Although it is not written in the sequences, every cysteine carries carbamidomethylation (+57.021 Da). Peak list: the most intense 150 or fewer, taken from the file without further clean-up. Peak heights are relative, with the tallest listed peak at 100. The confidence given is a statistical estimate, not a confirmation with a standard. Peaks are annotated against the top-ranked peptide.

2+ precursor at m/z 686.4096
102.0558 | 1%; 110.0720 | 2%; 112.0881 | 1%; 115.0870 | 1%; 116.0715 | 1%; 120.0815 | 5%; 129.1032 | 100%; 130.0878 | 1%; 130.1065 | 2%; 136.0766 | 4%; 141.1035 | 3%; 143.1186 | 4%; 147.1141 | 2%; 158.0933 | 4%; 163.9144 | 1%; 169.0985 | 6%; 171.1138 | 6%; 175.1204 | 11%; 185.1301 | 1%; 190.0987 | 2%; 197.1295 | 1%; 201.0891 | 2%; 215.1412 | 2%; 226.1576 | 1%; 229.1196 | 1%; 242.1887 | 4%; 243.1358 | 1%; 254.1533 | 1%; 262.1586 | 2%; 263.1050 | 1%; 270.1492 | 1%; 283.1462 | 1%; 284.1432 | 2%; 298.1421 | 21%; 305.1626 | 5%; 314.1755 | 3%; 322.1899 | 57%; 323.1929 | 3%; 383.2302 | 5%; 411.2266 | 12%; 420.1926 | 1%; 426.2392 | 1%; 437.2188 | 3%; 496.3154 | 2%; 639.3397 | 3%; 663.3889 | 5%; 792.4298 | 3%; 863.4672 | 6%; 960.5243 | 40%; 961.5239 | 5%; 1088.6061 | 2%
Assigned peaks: 322.1899: y2 | 960.5243: y8 | 298.1421: int(PAE) | 411.2266: int(PAEI) | 175.1204: y1 | 169.0985: int(PA) | 863.4672: y7 | 171.1138: b2 | 305.1626: y2-17 | 663.3889: y5 | 961.5239: y8 iso1 | 120.0815: Imm-F | 143.1186: a2 | 242.1887: int(LK) | 158.0933: y1-17 | 141.1035: int(PA-28) | 323.1929: y2 iso1 | 314.1755: int(AEI) | 639.3397: int(PAEIID) | 437.2188: y3 | 792.4298: y6 | 215.1412: int(EI-28) | 201.0891: int(AE) | 1088.6061: y9 | 243.1358: int(EI) | 112.0881: Imm-R-17 | 420.1926: y3-17 | 229.1196: int(ID) | 426.2392: int(KPAE) | 263.1050: int(DF) | 226.1576: int(KP) | 102.0558: Imm-E
Putative IDs:
1. LGLKPAEIIDFR 0.99
Precursor error: +9.1 ppm; Matched intensity: 63%; Bond coverage: 9 of 11; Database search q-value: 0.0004; Neutral mass: 1370.805 Da; Order not shown by the fragments: L1-G2

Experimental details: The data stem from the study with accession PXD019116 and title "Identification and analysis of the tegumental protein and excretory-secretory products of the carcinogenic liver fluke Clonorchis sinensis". Species in the dataset: Rattus norvegicus and Clonorchis sinensis. Sample details: time: adult stage. Protease used: trypsin. What were the spectra measured on? LTQ Orbitrap Elite.